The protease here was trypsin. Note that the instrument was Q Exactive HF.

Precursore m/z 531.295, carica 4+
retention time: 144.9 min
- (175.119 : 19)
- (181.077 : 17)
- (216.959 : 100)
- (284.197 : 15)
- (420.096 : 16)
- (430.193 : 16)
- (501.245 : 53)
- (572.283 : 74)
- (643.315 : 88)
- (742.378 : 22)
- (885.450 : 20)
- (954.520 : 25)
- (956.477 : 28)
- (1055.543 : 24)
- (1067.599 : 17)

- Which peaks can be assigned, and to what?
  175.119 = y1 +R; 501.245 = y3 +YY; 572.283 = y4 +A; 643.315 = y5 +A; 885.450 = y7 +EI; 956.477 = y8 +A; 1055.543 = y9 +V; 430.193 = b4; 742.378 = b7 +IQA; 954.520 = b9 +VL; 1067.599 = b10 +I; 284.197 = int. AVL

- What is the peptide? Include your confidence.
    DKDAIQAVLIVAEIAAYYR [0.99]

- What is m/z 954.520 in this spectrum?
  m/z 954.520 is b9: the first 9 residues (DKDAIQAVL), charge 1+.

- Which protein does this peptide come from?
  Phosphoglucomutase (IGS65_002860, A0AAX1K4R5), residues 416 to 434.

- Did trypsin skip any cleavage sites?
  The enzyme failed to cut after K2, giving a count of 1.